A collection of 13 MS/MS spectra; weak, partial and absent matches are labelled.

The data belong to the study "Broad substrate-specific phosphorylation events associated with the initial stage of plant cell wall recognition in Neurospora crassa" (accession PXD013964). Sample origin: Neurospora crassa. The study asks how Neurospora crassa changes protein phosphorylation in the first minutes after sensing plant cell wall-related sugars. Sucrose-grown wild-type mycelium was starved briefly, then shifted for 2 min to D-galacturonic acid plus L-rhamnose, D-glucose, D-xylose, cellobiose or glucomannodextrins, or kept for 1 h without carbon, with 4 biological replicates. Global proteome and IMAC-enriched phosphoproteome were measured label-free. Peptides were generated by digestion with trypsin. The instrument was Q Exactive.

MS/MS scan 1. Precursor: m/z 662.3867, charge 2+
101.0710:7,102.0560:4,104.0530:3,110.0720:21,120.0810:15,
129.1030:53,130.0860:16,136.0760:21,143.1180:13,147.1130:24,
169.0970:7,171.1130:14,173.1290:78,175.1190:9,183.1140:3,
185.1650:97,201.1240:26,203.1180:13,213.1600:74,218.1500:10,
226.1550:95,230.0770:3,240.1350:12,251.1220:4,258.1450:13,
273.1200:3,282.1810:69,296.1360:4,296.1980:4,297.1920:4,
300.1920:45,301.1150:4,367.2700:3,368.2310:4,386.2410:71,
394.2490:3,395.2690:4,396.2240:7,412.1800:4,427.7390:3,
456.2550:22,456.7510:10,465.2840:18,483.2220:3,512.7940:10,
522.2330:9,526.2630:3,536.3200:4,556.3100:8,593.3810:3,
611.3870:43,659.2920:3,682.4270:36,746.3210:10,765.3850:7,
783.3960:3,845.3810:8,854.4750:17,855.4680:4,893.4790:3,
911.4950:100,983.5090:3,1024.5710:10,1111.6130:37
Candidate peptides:
1) VLSIGGDAPKPAAK (prob. 99%)
Cleavages seen: 9 of 13 | From protein: Elongation factor 1-alpha (NCU04790, V5IKU8)
Peak labels: 129.1030 (y1-H2O), 130.0860 (y1-NH3), 143.1180 (internal IG-CO), 147.1130 (y1), 169.0970 (internal AP), 171.1130 (internal IG), 185.1650 (a2), 201.1240 (y2-NH3), 213.1600 (b2), 218.1500 (y2), 226.1550 (internal PK), 230.0770 (internal GGD), 240.1350 (internal PAA), 258.1450 (internal SIG), 282.1810 (b3-H2O), 297.1920 (internal APK), 300.1920 (b3), 301.1150 (internal GGDA), 368.2310 (y4-H2O), 386.2410 (y4), 395.2690 (b4-H2O), 427.7390 (y9++), 456.2550 (y10++), 465.2840 (internal PKPAA), 512.7940 (y11++), 556.3100 (y12++), 611.3870 (y6), 682.4270 (y7), 854.4750 (y9), 893.4790 (y10-H2O), 911.4950 (y10), 1024.5710 (y11), 1111.6130 (y12)

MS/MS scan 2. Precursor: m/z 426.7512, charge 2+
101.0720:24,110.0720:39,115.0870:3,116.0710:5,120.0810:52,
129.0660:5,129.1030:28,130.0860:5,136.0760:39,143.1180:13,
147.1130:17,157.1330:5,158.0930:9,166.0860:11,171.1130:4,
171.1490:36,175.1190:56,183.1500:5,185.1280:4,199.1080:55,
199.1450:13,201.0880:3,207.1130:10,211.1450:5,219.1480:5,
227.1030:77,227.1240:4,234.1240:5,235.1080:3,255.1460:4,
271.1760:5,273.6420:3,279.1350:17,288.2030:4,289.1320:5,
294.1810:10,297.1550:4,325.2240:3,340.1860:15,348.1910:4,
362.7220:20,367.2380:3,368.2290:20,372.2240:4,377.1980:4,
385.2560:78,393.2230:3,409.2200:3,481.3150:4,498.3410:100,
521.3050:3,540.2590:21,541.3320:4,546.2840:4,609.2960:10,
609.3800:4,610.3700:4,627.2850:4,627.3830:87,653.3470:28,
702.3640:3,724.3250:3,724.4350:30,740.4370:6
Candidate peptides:
1) GAPELPIR (prob. 99%)
Cleavages seen: 6 of 7 | From protein: Large ribosomal subunit protein uL5m (mrpl7, Q1K6P0)
Peak labels: 101.0720 (a2), 129.0660 (b2), 158.0930 (y1-NH3), 175.1190 (y1), 183.1500 (internal LP-CO), 199.1080 (internal PE-CO), 211.1450 (internal LP), 227.1030 (internal PE), 271.1760 (y2-NH3), 288.2030 (y2), 340.1860 (internal PEL), 362.7220 (y6++), 368.2290 (y3-NH3), 385.2560 (y3), 481.3150 (y4-NH3), 498.3410 (y4), 627.3830 (y5), 724.4350 (y6)

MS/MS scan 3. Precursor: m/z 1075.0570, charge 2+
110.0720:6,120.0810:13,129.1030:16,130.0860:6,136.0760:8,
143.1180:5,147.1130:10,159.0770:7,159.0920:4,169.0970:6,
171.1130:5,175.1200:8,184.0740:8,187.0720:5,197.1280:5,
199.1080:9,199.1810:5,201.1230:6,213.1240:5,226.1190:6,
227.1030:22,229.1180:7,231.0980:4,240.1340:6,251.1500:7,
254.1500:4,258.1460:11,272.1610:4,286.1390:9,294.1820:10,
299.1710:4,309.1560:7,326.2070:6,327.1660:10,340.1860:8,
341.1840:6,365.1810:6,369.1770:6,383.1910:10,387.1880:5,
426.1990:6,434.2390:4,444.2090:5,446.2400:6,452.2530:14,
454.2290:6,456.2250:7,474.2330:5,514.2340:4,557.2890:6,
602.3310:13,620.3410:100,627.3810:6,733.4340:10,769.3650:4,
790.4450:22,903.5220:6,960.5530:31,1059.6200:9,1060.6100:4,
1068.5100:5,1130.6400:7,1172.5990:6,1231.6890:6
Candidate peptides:
1) SAVEGLTEMTAVGLGLPAGTFK (prob. 90%)
Cleavages seen: 15 of 21 | From protein: Isopenicillin N synthase-like Fe(2+) 2OG dioxygenase domain-containing protein (NCU07539, Q7S309)
Peak labels: 120.0810 (F immonium), 129.1030 (y1-H2O), 130.0860 (y1-NH3), 143.1180 (internal AV-CO), 147.1130 (y1), 159.0770 (b2), 169.0970 (internal PA), 171.1130 (internal AV), 187.0720 (internal EG), 201.1230 (internal VE-CO), 226.1190 (internal PAG), 229.1180 (internal VE), 231.0980 (internal TE), 240.1340 (b3-H2O), 254.1500 (internal GLT-H2O), 258.1460 (b3), 272.1610 (internal GLT), 286.1390 (internal VEG), 294.1820 (y2), 327.1660 (internal PAGT), 369.1770 (b4-H2O), 387.1880 (b4), 426.1990 (b5-H2O), 434.2390 (y4-H2O), 444.2090 (b5), 452.2530 (y4), 474.2330 (internal PAGTF), 557.2890 (b6), 602.3310 (y6-H2O), 620.3410 (y6), 733.4340 (y7), 769.3650 (b8-H2O), 790.4450 (y8), 903.5220 (y9), 960.5530 (y10), 1059.6200 (y11), 1231.6890 (y13)

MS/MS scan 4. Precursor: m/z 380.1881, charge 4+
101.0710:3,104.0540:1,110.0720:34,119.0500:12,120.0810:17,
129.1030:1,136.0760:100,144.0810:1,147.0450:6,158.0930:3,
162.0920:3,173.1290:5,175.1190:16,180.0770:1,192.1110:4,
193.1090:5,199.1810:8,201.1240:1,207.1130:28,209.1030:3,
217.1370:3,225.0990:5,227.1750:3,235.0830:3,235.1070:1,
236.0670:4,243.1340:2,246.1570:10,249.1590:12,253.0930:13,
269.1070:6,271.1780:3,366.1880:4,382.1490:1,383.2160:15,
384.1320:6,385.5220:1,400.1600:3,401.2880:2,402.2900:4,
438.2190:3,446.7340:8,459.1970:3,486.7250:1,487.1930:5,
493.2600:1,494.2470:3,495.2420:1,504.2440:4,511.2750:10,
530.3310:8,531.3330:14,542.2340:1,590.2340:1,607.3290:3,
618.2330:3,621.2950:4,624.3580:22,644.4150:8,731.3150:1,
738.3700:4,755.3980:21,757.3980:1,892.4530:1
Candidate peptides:
1) YLSFDHMLQHAR (prob. 99%)
Cleavages seen: 9 of 11 | From protein: Leucine aminopeptidase 1 (lap1, Q7RYC8)
Peak labels: 101.0710 (Q immonium), 104.0540 (M immonium), 110.0720 (H immonium), 120.0810 (F immonium), 136.0760 (Y immonium), 158.0930 (y1-NH3), 173.1290 (internal LS-CO), 175.1190 (y1), 192.1110 (y3++), 201.1240 (internal LS), 207.1130 (internal SF-CO), 209.1030 (internal HA), 225.0990 (internal DH-CO), 235.1070 (internal SF), 246.1570 (y2), 249.1590 (a2), 253.0930 (internal DH), 269.1070 (internal HM), 366.1880 (y3-NH3), 383.2160 (y3), 384.1320 (internal DHM), 385.5220 (y9+++), 400.1600 (internal FDH), 438.2190 (y7-NH3++), 446.7340 (y7++), 487.1930 (internal SFDH), 493.2600 (y4-H2O), 494.2470 (y4-NH3), 495.2420 (y8-H2O++), 504.2440 (b8++), 511.2750 (y4), 607.3290 (y5-NH3), 621.2950 (y10++), 624.3580 (y5), 738.3700 (y6-NH3), 755.3980 (y6), 892.4530 (y7)

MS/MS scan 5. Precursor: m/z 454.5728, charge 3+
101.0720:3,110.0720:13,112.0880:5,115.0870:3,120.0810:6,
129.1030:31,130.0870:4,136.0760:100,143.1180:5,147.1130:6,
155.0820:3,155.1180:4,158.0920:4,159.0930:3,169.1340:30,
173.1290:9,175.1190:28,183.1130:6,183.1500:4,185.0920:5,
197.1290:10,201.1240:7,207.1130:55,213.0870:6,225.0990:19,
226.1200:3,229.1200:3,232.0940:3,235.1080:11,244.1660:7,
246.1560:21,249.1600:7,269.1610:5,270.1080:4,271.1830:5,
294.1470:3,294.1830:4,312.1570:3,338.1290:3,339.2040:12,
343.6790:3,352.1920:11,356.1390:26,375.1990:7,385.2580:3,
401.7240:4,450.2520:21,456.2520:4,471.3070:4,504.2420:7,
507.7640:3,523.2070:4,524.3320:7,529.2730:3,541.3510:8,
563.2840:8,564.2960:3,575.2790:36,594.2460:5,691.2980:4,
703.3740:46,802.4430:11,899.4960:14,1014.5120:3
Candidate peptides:
1) AYIDPVKAEEAR (prob. 99%)
Cleavages seen: 10 of 11 | From protein: Heat shock protein STI1 (NCU00714, Q7SET2)
Peak labels: 112.0880 (R-NH3 immonium), 136.0760 (Y immonium), 158.0920 (y1-NH3), 169.1340 (internal PV-CO), 175.1190 (y1), 185.0920 (internal DP-CO), 197.1290 (internal PV), 201.1240 (internal ID-CO), 207.1130 (a2), 213.0870 (internal DP), 229.1200 (internal ID), 235.1080 (b2), 246.1560 (y2), 312.1570 (internal DPV), 343.6790 (y6-NH3++), 352.1920 (y6++), 375.1990 (y3), 401.7240 (y7++), 450.2520 (y8++), 504.2420 (y4), 507.7640 (y9++), 575.2790 (y5), 703.3740 (y6), 802.4430 (y7), 899.4960 (y8)

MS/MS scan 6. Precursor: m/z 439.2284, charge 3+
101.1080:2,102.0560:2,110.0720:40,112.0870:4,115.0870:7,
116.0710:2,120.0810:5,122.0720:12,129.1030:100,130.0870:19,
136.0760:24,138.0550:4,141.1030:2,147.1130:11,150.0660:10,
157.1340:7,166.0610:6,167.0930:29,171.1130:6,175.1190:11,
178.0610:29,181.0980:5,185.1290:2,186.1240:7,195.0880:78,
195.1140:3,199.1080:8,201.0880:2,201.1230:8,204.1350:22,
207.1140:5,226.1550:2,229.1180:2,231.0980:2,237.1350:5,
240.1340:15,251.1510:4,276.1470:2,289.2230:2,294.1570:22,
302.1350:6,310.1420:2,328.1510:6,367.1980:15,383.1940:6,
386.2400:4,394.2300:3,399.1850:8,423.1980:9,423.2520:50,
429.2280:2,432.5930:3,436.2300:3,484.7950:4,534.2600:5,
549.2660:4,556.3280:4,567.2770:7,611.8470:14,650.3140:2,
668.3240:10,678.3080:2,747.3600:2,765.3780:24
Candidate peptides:
1) GHVEKPTEAYGK (prob. 99%)
Cleavages seen: 9 of 11 | From protein: Ribulose-phosphate 3-epimerase (NCU00519, Q7SCL8)
Peak labels: 101.1080 (K immonium), 102.0560 (E immonium), 110.0720 (H immonium), 129.1030 (y1-H2O), 130.0870 (y1-NH3), 136.0760 (Y immonium), 147.1130 (y1), 167.0930 (a2), 171.1130 (internal PT-CO), 181.0980 (internal PT-H2O), 186.1240 (y2-H2O), 195.0880 (b2), 199.1080 (internal PT), 201.0880 (internal EA), 201.1230 (internal VE-CO), 204.1350 (y2), 226.1550 (internal KP), 229.1180 (internal VE), 231.0980 (internal TE), 237.1350 (internal HV), 276.1470 (b5++), 294.1570 (b3), 302.1350 (internal TEA), 310.1420 (internal PTE-H2O), 328.1510 (internal PTE), 367.1980 (y3), 383.1940 (y7++), 399.1850 (internal PTEA), 423.1980 (b4), 534.2600 (b5-NH3), 549.2660 (y5-H2O), 567.2770 (y5), 650.3140 (y6-H2O), 668.3240 (y6), 747.3600 (y7-H2O), 765.3780 (y7)

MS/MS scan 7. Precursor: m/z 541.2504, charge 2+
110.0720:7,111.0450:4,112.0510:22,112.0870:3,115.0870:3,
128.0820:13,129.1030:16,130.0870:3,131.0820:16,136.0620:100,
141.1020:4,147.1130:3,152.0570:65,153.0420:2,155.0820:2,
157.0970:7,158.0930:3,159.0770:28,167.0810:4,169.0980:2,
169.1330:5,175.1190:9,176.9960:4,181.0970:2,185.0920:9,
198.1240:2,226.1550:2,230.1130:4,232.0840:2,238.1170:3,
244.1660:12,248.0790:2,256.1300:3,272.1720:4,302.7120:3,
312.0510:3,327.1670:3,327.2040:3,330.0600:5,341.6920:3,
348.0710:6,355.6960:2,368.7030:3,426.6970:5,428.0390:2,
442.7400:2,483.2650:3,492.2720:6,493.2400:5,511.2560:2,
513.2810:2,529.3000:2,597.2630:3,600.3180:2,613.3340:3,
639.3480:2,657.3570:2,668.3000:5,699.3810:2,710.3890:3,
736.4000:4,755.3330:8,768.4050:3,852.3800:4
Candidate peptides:
1) SAAPSAATT(+79.97)PK (prob. 85%)
2) SAAPSAAT(+79.97)TPK (prob. 10%)
Cleavages seen: 7 of 10 | From protein: Mucin-7 (NCU02952, Q7SHF2)
Peak labels, assuming the first: 129.1030 (y1-H2O), 130.0870 (y1-NH3), 131.0820 (a2), 147.1130 (y1), 159.0770 (b2), 226.1550 (y2-H2O), 230.1130 (b3), 238.1170 (internal APS-H2O), 244.1660 (y2), 256.1300 (internal APS), 327.1670 (b4), 327.2040 (y3-H3PO4), 426.6970 (y8++), 597.2630 (y5), 657.3570 (y7-H3PO4), 668.3000 (y6), 755.3330 (y7), 852.3800 (y8)

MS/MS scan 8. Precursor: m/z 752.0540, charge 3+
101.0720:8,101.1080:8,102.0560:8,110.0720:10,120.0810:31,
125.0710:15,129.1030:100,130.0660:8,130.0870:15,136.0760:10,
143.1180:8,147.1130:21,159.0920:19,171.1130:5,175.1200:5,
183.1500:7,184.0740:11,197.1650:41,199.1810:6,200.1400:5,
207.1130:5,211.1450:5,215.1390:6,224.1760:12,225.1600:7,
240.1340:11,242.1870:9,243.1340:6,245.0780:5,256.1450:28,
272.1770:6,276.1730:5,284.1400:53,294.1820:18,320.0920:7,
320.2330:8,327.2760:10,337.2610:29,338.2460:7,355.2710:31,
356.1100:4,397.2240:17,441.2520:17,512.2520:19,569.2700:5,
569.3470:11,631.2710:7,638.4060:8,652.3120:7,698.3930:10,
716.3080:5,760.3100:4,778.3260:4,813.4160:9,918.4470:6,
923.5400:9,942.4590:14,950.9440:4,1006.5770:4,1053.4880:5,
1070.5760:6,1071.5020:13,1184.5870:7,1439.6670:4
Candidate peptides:
1) KLLPWLDGM(+15.99)LEEDEKFFK (prob. 99%)
Cleavages seen: 13 of 17 | From protein: Fructose-bisphosphate aldolase (fba, P53444)
Peak labels: 101.1080 (a1), 102.0560 (E immonium), 120.0810 (F immonium), 129.1030 (y1-H2O), 130.0870 (y1-NH3), 147.1130 (y1), 159.0920 (W immonium), 183.1500 (internal LP-CO), 211.1450 (internal LP), 215.1390 (internal LE-CO), 224.1760 (b2-H2O), 225.1600 (b2-NH3), 242.1870 (b2), 243.1340 (internal LE), 245.0780 (internal ED), 256.1450 (internal PW-CO), 276.1730 (y2-H2O), 284.1400 (internal PW), 294.1820 (y2), 320.0920 (internal DGM(+15.99)), 327.2760 (a3), 337.2610 (b3-H2O), 338.2460 (b3-NH3), 355.2710 (b3), 397.2240 (internal LPW), 441.2520 (y3), 512.2520 (internal PWLD), 569.2700 (internal PWLDG), 569.3470 (y4), 638.4060 (b5), 698.3930 (y5), 716.3080 (internal PWLDGM(+15.99)), 813.4160 (y6), 923.5400 (b8), 942.4590 (y7), 1006.5770 (b9-CH4SO), 1053.4880 (y8-H2O), 1070.5760 (b9), 1071.5020 (y8), 1184.5870 (y9), 1439.6670 (y12-CH4SO)

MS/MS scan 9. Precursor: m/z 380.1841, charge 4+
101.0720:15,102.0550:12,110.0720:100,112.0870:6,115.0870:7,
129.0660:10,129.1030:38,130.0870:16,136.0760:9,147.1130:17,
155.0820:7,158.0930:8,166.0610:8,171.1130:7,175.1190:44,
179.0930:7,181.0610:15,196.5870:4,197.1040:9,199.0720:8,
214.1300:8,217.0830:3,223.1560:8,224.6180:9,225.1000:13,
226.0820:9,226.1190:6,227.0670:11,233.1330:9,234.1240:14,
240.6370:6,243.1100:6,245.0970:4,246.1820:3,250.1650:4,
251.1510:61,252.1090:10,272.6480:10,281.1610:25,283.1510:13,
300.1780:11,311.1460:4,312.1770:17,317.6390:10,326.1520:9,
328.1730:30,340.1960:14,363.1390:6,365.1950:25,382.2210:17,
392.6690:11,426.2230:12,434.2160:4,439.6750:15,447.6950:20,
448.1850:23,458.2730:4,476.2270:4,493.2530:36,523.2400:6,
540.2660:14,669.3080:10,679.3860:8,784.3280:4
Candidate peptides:
1) LHNQIQDENNHR (prob. 99%)
Cleavages seen: 9 of 11 | From protein: PH domain-containing protein (NCU03886, Q7RZE1)
Peak labels: 101.0720 (Q immonium), 102.0550 (E immonium), 110.0720 (H immonium), 112.0870 (R-NH3 immonium), 158.0930 (y1-NH3), 175.1190 (y1), 223.1560 (a2), 243.1100 (internal NQ), 251.1510 (b2), 252.1090 (internal HN), 312.1770 (y2), 326.1520 (y5-H2O++), 365.1950 (b3), 392.6690 (y6++), 426.2230 (y3), 447.6950 (y7-H2O++), 448.1850 (y7-NH3++), 476.2270 (b4-NH3), 493.2530 (b4), 523.2400 (y4-NH3), 540.2660 (y4), 669.3080 (y5), 784.3280 (y6)

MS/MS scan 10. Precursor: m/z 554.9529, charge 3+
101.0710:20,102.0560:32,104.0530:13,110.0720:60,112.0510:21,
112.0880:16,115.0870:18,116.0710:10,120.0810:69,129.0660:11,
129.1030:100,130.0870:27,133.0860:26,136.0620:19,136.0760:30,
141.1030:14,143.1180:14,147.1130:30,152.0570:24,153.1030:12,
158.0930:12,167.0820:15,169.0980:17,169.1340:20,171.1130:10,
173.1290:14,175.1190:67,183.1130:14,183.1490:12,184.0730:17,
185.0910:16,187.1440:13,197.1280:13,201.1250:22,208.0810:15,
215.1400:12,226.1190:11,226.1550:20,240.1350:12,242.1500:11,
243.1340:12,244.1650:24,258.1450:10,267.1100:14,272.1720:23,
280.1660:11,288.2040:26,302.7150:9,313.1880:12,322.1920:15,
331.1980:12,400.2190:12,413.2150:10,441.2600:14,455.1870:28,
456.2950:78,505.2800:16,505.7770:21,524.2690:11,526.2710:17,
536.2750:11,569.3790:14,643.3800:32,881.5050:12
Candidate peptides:
1) KSS(+79.97)QPAVLEPSKSPK (prob. 45%)
2) KS(+79.97)SQPAVLEPSKSPK (prob. 45%)
From protein: Involucrin repeat protein (NCU02793, V5IRA6)
Peak labels, assuming the first: 101.0710 (Q immonium), 102.0560 (E immonium), 129.1030 (y1-H2O), 130.0870 (y1-NH3), 147.1130 (y1), 226.1550 (y2-H2O), 244.1650 (y2), 313.1880 (y3-H2O), 322.1920 (y6++), 331.1980 (y3), 413.2150 (b4-H3PO4), 643.3800 (y6)

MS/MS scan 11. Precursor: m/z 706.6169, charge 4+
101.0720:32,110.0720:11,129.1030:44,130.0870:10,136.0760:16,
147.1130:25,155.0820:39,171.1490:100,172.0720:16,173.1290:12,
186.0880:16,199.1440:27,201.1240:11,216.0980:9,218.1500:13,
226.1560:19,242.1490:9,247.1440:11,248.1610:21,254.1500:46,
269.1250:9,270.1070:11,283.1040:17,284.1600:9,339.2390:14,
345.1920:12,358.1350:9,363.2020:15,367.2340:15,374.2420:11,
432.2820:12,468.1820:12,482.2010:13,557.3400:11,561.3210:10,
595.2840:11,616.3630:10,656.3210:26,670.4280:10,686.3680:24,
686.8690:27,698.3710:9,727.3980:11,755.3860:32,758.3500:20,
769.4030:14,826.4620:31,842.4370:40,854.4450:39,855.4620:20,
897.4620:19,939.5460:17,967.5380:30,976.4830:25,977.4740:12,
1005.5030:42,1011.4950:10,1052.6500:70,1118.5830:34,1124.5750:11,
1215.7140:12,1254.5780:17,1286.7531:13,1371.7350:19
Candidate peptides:
1) VVGDRPMVLQGNADPGVLYGSHEAITK (prob. 99%)
Cleavages seen: 11 of 26 | From protein: Uroporphyrinogen decarboxylase (NCU02771, Q7SE23)
Peak labels: 101.0720 (Q immonium), 110.0720 (H immonium), 129.1030 (y1-H2O), 130.0870 (y1-NH3), 136.0760 (Y immonium), 147.1130 (y1), 155.0820 (internal PG), 171.1490 (a2), 172.0720 (internal GN), 186.0880 (internal QG), 199.1440 (b2), 242.1490 (internal LQ), 248.1610 (y2), 254.1500 (internal PGV), 270.1070 (internal DPG), 358.1350 (internal GNAD), 367.2340 (internal PGVL), 432.2820 (y4), 561.3210 (y5), 686.3680 (y13++), 686.8690 (y13++ isotope), 755.3860 (b7), 842.4370 (y8), 939.5460 (a9), 967.5380 (b9), 1005.5030 (y9), 1118.5830 (y10), 1371.7350 (y13)

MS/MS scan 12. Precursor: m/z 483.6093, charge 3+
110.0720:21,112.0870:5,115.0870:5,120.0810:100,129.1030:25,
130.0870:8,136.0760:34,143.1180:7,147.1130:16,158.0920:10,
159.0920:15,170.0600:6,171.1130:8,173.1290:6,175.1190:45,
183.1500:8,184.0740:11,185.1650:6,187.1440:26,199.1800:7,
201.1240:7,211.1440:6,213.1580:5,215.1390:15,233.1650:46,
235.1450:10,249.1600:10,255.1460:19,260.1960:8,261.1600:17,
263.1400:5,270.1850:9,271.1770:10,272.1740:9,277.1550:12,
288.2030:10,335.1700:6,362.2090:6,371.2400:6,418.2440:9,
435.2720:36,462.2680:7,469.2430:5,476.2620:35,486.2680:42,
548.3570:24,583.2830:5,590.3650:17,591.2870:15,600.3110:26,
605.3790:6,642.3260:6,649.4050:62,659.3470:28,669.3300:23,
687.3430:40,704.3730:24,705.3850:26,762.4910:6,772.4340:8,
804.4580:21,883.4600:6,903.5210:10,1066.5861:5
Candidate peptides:
1) RLTDNSLTLFIR (prob. 99%)
Cleavages seen: 9 of 11 | From protein: Nucleolar protein 4 (NCU06217, Q7SBA6)
Peak labels: 112.0870 (R-NH3 immonium), 120.0810 (F immonium), 158.0920 (y1-NH3), 173.1290 (internal SL-CO), 175.1190 (y1), 187.1440 (internal LT-CO), 201.1240 (internal SL), 215.1390 (internal LT), 233.1650 (internal LF-CO), 261.1600 (internal LF), 271.1770 (y2-NH3), 288.2030 (y2), 335.1700 (b6-H2O++), 362.2090 (internal TLF), 371.2400 (b3), 418.2440 (y3-NH3), 435.2720 (y3), 469.2430 (b4-NH3), 486.2680 (b4), 548.3570 (y4), 583.2830 (b5-NH3), 600.3110 (b5), 649.4050 (y5), 659.3470 (a6), 669.3300 (b6-H2O), 687.3430 (b6), 762.4910 (y6), 883.4600 (b8-H2O)

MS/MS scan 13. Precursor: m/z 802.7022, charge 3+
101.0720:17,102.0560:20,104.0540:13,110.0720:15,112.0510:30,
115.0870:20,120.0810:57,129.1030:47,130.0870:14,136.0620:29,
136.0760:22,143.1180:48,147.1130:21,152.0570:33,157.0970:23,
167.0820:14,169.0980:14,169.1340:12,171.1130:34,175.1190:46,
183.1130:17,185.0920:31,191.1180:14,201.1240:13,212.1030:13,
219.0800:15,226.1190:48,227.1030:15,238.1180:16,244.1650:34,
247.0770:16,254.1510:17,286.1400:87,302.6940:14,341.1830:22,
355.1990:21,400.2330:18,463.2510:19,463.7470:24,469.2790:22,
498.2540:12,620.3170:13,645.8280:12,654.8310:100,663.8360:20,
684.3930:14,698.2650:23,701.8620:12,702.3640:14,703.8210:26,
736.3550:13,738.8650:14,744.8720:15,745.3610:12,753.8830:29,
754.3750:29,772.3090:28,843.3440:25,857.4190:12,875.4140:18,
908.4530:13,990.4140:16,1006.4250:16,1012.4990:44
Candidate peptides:
1) RSS(+79.97)MVGPPNPQYPQQQMPQR (prob. 50%)
2) RS(+79.97)SMVGPPNPQYPQQQMPQR (prob. 40%)
From protein: Vacuolar protein sorting-associated protein 27 (vps27, Q7RZJ2)
Peak labels, assuming the first: 101.0720 (Q immonium), 104.0540 (M immonium), 136.0760 (Y immonium), 175.1190 (y1), 400.2330 (y3), 698.2650 (b6), 908.4530 (b9-H3PO4), 1006.4250 (b9), 1012.4990 (y8)